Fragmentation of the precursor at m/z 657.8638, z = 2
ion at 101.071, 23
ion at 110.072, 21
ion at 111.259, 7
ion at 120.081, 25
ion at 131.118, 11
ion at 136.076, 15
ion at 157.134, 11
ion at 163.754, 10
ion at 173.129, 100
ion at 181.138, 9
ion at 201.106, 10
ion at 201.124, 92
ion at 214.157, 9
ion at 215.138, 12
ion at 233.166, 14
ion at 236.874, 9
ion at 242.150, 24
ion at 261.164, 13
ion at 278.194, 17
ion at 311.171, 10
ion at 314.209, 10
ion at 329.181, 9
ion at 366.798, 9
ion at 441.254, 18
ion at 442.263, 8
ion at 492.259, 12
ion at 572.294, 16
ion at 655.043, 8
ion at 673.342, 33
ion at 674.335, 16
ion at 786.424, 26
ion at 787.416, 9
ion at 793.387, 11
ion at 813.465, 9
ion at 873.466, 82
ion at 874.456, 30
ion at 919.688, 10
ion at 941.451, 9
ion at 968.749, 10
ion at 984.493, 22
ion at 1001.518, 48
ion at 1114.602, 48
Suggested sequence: TVIQSLTMYPR[Label:13C(6)] (firm, 99%)
Chemical formula: C52[13C]6H97N15O17S; Monoisotopic mass: 1313.7109 Da; Cleavages seen: 9 of 10; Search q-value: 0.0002; Source protein: Symplekin (SYMPK, Q92797); Position in protein: 1001-1011; Protein's organism: Homo sapiens; Neutral mass: 1313.713 Da; Order taken from the database: T1-V2
Fragment annotation:
mz,ion
181.14,y1
278.19,y2
441.25,y3
572.29,y4
673.34,y5
786.42,y6
873.47,y7
1001.52,y8
1114.60,y9
201.12,b2
314.21,b3
442.26,b4
874.46,b8
261.16,y2-17
984.49,y8-17
492.26,y8-18^2
173.13,a2
214.16,int. IQ-28
215.14,int. LT
242.15,int. IQ
311.17,int. IQS-18
329.18,int. IQS
101.07,Imm-Q
136.08,Imm-Y

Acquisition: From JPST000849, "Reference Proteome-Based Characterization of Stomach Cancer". Organism of origin: Homo sapiens. Experimental condition: strain: SNU-1; material: cells; health: stomach cancer; fraction: fraction 7. Proteins were digested with trypsin. Mass spectrometer: Q Exactive. Fragmentation method: HCD.